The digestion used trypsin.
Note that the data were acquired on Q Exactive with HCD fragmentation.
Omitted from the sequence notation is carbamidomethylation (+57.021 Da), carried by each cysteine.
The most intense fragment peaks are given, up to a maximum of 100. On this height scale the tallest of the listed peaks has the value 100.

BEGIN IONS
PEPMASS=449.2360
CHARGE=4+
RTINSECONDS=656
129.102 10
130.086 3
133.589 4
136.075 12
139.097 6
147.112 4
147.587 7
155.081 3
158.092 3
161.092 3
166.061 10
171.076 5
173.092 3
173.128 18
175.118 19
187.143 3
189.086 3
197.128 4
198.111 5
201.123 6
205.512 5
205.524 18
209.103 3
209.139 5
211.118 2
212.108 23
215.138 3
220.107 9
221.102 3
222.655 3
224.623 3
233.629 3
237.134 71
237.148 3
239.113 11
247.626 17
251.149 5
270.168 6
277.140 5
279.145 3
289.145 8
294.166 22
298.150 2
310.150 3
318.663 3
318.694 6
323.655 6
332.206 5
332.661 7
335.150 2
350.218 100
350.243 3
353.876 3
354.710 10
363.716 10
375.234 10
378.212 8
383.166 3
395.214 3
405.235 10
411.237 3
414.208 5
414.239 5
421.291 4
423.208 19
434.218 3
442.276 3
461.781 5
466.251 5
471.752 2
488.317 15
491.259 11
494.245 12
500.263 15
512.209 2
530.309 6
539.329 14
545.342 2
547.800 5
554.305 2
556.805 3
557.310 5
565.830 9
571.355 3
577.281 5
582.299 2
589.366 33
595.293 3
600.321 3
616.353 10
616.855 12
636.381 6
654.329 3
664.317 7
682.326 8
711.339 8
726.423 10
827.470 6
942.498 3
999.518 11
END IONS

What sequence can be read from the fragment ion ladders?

From precursor m/z 449.2360 and charge 4+, the neutral mass comes to 1792.915 Da.

y series, C-terminal residue first, counted from water plus a proton (19.018):
y1 175.118: +156.100 = R
y3 375.234: +200.116 = a gap, perhaps L/I + S, or T + V
y4 488.317: +113.083 = L/I
y5 589.366: +101.049 = T
y6 726.423: +137.057 = H
y7 827.470: +101.047 = T
y8 942.498: +115.028 = D
y9 999.518: +57.020 = G
End of the y ladder to MH+: 794.40 = a gap of unknown composition

b series, reading in from the N-terminus, initial value a proton (1.007):
b2 294.166: +293.159 = a gap, perhaps H + R
b3 423.208: +129.042 = E
b4 494.245: +71.037 = A
b5 595.293: +101.048 = T
b6 682.326: +87.033 = S

Joining the ladders at b 682.326 and y 999.518: 113.09 = L/I

From these steps alone: {293.159}EATSLGDTHTL{200.116}R. I and L are not distinguished.

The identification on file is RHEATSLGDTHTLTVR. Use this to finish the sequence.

293.159 Da is RH, whose residues add up to 293.160.
200.116 Da is TV, whose residues add up to 200.116.
Total: 1792.918 Da calculated, 1792.915 Da from the precursor.

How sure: 99%
What each peak is: 175.118 (y1), 375.234 (y3), 488.317 (y4), 589.366 (y5), 726.423 (y6), 363.716 (y6++), 827.470 (y7), 414.239 (y7++), 942.498 (y8), 471.752 (y8++), 999.518 (y9), 500.263 (y9++), 556.805 (y10++), 600.321 (y11++), 294.166 (b2), 147.587 (b2++), 423.208 (b3), 212.108 (b3++), 494.245 (b4), 247.626 (b4++), 595.293 (b5), 298.150 (b5++), 682.326 (b6), 158.092 (y1-NH3), 571.355 (y5-H2O), 354.710 (y6-H2O++), 405.235 (y7-H2O++), 491.259 (y9-H2O++), 547.800 (y10-H2O++), 277.140 (b2-NH3), 239.113 (b4-NH3++), 577.281 (b5-H2O), 289.145 (b5-H2O++), 664.317 (b6-H2O), 332.661 (b6-H2O++), 395.214 (a3), 466.251 (a4), 654.329 (a6), 155.081 (int. AT-H2O), 161.092 (int. TS-CO), 171.076 (int. TS-H2O), 173.092 (int. AT), 173.128 (int. SL-CO), 187.143 (int. TL-CO), 189.086 (int. TS), 197.128 (int. TL-H2O), 201.123 (int. SL), 215.138 (int. TL)